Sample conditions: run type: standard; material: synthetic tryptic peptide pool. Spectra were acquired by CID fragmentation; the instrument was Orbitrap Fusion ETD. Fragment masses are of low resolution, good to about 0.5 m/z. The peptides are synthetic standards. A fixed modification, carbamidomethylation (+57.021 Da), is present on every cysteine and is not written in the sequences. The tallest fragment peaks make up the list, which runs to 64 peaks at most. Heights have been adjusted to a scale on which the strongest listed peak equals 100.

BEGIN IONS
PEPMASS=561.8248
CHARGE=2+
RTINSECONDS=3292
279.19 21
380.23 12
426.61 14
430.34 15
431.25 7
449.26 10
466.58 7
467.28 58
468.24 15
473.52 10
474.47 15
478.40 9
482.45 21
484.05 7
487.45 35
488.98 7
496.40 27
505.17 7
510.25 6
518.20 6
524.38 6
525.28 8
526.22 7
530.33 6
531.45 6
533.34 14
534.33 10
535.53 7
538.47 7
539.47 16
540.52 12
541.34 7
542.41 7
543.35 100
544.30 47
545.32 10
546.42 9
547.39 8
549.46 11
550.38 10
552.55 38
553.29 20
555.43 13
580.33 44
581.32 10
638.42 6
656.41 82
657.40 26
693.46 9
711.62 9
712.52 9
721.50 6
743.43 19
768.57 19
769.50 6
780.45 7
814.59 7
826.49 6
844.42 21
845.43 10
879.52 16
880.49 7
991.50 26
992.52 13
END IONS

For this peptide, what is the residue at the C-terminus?
That is leucine or isoleucine (L/I).

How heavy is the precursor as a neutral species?
Result 1121.635 Da; calc: (m/z − 1.00728) × 2.

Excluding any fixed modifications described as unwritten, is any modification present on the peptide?
Negative.

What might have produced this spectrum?
DKVSILSTFL
How sure: very strong

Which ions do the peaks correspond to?
279.19 -> y2, 380.23 -> y3, 430.34 -> b4, 449.26 -> y4-H2O, 467.28 -> y4, 468.24 -> y4 isotope, 525.28 -> b5-H2O, 543.35 -> b5, 544.30 -> b5 isotope, 552.55 -> precursor-H2O++, 580.33 -> y5, 581.32 -> y5 isotope, 638.42 -> b6-H2O, 656.41 -> b6, 657.40 -> b6 isotope, 693.46 -> y6, 743.43 -> b7, 780.45 -> y7, 826.49 -> b8-H2O, 844.42 -> b8, 845.43 -> b8 isotope, 879.52 -> y8, 880.49 -> y8 isotope, 991.50 -> b9, 992.52 -> b9 isotope